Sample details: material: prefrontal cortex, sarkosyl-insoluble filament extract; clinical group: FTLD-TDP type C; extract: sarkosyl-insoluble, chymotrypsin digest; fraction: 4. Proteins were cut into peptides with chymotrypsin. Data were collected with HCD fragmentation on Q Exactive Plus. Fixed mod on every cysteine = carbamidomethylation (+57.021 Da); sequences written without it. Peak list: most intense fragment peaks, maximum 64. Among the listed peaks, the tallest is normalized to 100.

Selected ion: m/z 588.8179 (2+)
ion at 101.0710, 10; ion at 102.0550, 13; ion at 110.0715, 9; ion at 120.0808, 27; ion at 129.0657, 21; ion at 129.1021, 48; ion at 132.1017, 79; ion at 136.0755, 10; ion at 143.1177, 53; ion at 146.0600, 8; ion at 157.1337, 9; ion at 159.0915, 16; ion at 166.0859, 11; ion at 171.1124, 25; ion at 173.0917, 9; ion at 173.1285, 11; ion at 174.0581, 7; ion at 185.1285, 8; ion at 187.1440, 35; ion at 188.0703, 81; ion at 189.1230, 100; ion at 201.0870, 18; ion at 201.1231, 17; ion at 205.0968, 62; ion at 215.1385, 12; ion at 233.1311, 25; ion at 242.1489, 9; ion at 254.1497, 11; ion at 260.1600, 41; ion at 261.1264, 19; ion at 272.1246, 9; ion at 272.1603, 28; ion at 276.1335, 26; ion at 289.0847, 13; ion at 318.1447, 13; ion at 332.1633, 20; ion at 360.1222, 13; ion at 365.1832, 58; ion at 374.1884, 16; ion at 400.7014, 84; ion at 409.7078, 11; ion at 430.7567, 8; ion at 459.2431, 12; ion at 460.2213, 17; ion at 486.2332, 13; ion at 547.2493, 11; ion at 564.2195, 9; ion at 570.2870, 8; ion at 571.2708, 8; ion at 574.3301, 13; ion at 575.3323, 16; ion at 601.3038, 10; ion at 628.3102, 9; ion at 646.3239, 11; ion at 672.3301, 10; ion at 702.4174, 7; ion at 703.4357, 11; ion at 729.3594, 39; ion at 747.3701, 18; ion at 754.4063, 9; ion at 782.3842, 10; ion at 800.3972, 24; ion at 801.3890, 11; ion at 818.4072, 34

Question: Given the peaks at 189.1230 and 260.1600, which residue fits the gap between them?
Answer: Taking the difference yields 71.0370, in agreement with alanine (A), residue mass 71.0371.

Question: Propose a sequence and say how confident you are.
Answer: M[+15.9949]IAQSVTAVAGL
Confidence: 99%

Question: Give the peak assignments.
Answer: 132.1017 [y_1], 189.1230 [y_2], 260.1600 [y_3], 261.1264 [b_2], 332.1633 [b_3], 460.2213 [b_4], 547.2493 [b_5], 646.3239 [b_6], 747.3701 [b_7], 818.4072 [b_8], 171.1124 [y_2-H2O], 242.1489 [y_3-H2O], 628.3102 [b_6-H2O], 729.3594 [b_7-H2O], 754.4063 [b_8-CH4SO], 800.3972 [b_8-H2O], 233.1311 [a_2], 254.1497 [internal VTA-H2O], 272.1603 [internal VTA], 101.0710 [Imm-Q]